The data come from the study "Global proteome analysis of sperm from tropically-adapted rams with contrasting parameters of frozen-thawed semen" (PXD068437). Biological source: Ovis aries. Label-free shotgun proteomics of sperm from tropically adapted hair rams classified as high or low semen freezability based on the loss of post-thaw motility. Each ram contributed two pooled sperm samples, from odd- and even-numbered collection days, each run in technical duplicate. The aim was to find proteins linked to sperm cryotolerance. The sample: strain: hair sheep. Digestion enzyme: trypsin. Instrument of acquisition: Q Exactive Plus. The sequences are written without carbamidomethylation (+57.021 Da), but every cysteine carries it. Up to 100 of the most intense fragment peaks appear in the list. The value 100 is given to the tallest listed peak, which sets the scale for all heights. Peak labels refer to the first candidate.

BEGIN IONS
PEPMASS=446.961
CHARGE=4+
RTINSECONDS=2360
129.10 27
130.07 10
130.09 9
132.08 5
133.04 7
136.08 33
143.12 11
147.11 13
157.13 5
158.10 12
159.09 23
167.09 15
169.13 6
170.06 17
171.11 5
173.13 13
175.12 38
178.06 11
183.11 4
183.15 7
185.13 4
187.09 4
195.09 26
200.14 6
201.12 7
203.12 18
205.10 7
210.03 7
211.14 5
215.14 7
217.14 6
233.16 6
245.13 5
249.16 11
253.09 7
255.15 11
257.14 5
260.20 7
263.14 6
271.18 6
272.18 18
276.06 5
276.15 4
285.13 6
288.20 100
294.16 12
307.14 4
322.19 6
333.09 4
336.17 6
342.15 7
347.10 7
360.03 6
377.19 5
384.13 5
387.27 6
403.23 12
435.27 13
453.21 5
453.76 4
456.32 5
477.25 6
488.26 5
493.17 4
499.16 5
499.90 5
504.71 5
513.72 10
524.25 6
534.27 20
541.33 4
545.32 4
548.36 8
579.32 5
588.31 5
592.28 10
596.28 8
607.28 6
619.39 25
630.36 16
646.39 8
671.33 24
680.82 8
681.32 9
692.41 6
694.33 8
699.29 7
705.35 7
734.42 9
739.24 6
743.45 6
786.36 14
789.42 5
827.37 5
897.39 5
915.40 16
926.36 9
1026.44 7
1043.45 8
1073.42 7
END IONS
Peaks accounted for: 175.12 is y1 +R | 288.20 is y2 +L | 403.23 is y3 +D | 534.27 is y4 +M | 671.33 is y5 +H | 336.17 is y5^2 | 786.36 is y6 +D | 915.40 is y7 +E | 1043.45 is y8 +Q | 607.28 is y10^2 +GL | 680.82 is y11^2 +F | 499.90 is y12^3 +H | 271.18 is y2-17 | 897.39 is y7-18 | 513.72 is y8-17^2 | 203.12 is a2 | 294.16 is int(VGH) | 342.15 is int(GHF) | 384.13 is int(DHM) | 499.16 is int(DHMD) | 681.32 is y11^2 13C
Best candidate: MVGHFGLQEDHMDLR (very strong)
Modified residues: none
Cleavages seen: 11 of 14
Protein: Uncharacterized protein (JEQ12_013349, A0A6P7E126)
Residues: 86-100
Taxon: Ovis aries
Precursor neutral mass: 1783.815 Da
Order not fixed by the main ion series: M1-G3, G6-L7